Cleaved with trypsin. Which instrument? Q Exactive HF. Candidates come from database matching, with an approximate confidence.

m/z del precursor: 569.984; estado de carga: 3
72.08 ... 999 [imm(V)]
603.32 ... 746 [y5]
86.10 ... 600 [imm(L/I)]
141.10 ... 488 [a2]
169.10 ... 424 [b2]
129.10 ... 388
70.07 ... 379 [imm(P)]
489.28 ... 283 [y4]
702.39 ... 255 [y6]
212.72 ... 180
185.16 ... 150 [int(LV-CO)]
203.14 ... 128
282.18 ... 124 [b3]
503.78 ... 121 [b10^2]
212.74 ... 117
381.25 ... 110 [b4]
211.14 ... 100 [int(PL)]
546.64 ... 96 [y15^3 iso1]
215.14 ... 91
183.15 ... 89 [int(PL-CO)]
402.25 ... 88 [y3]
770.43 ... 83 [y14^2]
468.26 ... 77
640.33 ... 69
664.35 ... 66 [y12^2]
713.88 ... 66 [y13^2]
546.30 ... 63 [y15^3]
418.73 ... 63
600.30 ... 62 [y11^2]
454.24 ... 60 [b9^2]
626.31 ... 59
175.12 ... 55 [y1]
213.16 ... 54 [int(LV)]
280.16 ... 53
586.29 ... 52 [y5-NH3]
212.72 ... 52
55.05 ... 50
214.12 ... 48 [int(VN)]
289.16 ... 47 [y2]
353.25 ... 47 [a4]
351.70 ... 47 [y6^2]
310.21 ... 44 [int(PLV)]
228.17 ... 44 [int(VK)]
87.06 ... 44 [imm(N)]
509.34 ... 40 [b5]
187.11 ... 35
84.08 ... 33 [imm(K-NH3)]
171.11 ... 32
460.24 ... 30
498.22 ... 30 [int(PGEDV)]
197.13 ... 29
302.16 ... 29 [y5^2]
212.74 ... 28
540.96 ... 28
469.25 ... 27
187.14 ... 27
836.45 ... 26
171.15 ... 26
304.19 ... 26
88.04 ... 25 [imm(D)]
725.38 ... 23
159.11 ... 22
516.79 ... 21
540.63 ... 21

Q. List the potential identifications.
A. APLVKPGEDVVNSLNR
P(correct): 99%